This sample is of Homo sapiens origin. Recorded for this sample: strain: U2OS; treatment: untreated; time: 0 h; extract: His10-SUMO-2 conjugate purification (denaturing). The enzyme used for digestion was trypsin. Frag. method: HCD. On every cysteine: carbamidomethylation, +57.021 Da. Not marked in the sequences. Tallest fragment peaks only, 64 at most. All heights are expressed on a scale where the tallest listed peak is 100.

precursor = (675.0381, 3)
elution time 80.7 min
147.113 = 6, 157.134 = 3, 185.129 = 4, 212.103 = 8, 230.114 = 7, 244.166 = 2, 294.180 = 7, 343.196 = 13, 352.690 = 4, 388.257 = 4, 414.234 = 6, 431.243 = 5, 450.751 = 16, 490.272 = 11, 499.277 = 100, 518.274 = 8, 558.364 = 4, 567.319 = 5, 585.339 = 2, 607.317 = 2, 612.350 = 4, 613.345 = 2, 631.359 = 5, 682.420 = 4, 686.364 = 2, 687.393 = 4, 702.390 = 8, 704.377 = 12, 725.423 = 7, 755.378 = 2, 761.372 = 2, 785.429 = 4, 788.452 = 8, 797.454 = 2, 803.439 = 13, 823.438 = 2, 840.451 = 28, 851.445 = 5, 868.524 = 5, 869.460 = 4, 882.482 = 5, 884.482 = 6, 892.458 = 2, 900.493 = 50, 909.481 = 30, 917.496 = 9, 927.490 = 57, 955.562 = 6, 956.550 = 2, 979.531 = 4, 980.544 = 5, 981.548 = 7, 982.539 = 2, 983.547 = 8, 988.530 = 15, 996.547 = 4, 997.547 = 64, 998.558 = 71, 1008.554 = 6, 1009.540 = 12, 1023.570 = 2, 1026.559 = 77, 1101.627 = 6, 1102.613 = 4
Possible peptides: {"[Carbamyl]-DAIRLLDSVPPTAISHFK": "high"}
Modified residues: carbamylation on the N-terminus
Precursor mass error: +1.3 ppm
Share of listed intensity explained: 77%
Bonds covered: 13 of 17
Residues whose order the peaks leave open: D1-L5
Fragment annotation: y9++ 499.277, b9 1026.559, a9 998.558, y9 997.547, b8 927.490, y8 900.493, b8-H2O 909.481, b7 840.451, y8++ 450.751, y7 803.439, b9-NH3 1009.540, y9-H2O++ 490.272, y4 518.274, y6 702.390, y2 294.180, b6 725.423, b9-H2O 1008.554, y1 147.113, y3 431.243, y8-H2O 882.482, y5 631.359, b5 612.350, y7-H2O 785.429, internal-AI 185.129, y9-H2O 979.531, internal-AI-CO 157.134, y5-H2O 613.345, internal-PTAISH 607.317, b7-NH3 823.438